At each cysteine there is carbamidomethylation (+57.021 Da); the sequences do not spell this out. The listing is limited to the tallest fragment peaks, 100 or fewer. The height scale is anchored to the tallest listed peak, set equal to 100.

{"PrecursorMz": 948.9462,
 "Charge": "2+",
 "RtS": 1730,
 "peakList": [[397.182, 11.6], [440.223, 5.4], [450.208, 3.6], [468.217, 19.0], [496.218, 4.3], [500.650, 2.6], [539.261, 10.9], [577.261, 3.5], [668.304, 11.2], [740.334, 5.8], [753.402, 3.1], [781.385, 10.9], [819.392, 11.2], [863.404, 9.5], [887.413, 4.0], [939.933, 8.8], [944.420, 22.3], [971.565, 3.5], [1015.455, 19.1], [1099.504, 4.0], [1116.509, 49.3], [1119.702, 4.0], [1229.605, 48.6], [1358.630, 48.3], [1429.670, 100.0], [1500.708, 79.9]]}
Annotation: 577.261 [y5] | 740.334 [y6 +Y] | 887.413 [y7 +F] | 944.420 [y8 +G] | 1015.455 [y9 +A] | 1116.509 [y10 +T] | 1229.605 [y11 +L] | 1358.630 [y12 +E] | 1429.670 [y13 +A] | 1500.708 [y14 +A] | 819.392 [y15(2+) +H] | 397.182 [b4] | 468.217 [b5 +A] | 539.261 [b6 +A] | 668.304 [b7 +E] | 781.385 [b8 +L] | 450.208 [b5-H2O] | 440.223 [a5] | 939.933 [p-H2O(2+)]
Call: TASHAAELTAGFYNSSNR (prob. 99%)
Mods: none
Molecular formula: C80H121N25O29
Calculated mass: 1895.8762 Da
Mass error: +0.9 ppm
Cleavages seen: 11 of 17
Observed mass: 1895.878 Da
Order not shown by the fragments: T1-S3, N14-R18

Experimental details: Biological source: Arabidopsis thaliana. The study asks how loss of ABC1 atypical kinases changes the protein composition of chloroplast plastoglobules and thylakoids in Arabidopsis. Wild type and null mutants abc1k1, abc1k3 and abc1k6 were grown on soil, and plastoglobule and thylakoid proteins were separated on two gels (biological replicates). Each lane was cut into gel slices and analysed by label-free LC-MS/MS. Experimental condition: strain: Col-0; time: 2.5 weeks growth; medium: soil, 16 hour photoperiod. Digestion was done with trypsin. Measured on Q Exactive.